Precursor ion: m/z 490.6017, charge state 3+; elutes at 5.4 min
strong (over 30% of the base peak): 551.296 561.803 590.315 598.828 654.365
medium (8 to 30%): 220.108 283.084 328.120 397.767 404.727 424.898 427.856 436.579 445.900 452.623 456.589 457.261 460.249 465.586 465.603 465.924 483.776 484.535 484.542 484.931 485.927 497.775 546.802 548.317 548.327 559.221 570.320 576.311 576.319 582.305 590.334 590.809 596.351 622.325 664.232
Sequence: RAPPETRVSQGKSG
Posterior probability: 90%
Not ruled out: n/a
Mods: none | Molecular formula: C60H104N22O21 | Theoretical neutral mass: 1468.7746 Da | Cleavages seen: 6 of 13 | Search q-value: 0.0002 | Source protein: Thiosulfate sulfurtransferase (Tst, P52196) | Location: 282-295
Annotation: y9²⁺ at 460.249; b5 at 551.296; b7²⁺ at 404.727; b9²⁺ at 497.775; b10²⁺ at 561.803; b11²⁺ at 590.315; b12²⁺ at 654.365; prec-NH3³⁺ at 484.931

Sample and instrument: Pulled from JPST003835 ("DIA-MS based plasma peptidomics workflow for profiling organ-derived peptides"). The origin of the sample is Mus musculus. Sample conditions: material: liver; extract: endogenous peptide extract. No digest: the peptides were measured without adding a protease. The data come from timsTOF HT.